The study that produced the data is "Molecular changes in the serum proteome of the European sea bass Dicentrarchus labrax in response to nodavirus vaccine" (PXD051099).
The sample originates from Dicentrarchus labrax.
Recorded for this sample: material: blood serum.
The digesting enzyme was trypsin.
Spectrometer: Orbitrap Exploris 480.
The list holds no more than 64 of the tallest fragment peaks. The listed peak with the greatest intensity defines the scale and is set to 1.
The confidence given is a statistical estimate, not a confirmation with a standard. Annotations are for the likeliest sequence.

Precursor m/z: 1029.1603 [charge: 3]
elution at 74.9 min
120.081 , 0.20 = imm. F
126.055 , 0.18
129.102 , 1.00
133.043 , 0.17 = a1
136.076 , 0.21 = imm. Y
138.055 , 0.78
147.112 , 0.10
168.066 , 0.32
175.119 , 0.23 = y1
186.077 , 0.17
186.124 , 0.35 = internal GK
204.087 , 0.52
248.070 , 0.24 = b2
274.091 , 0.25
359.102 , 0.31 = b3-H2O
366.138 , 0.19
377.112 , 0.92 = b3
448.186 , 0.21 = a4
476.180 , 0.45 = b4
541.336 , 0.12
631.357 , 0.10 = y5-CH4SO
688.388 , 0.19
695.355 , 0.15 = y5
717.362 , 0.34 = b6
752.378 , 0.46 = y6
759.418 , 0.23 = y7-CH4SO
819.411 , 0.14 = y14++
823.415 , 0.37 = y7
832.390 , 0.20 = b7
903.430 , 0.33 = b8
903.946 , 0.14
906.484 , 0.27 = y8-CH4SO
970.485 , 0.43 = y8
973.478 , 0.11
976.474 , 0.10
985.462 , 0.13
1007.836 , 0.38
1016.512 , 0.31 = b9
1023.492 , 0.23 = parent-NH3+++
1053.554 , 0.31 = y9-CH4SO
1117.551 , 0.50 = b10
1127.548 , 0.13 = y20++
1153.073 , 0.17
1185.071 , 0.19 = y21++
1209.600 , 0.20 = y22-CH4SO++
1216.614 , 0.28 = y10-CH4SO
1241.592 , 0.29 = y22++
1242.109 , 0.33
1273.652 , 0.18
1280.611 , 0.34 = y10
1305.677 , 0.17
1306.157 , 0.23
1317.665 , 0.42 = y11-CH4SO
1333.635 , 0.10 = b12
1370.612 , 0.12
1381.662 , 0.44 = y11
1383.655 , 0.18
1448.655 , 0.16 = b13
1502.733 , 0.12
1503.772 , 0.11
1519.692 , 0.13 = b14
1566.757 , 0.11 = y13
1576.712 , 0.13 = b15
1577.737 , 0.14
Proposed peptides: {"C[Carbamidomethyl]SEVKIDAITTDDAGKTYFFAGPIYM[Oxidation]R": "99%"}
Modifications: carbamidomethylation on C1 and oxidation on M26 | Theoretical neutral mass: 3084.4573 Da | Share of listed intensity explained: 62% | Observed mass: 3084.459 Da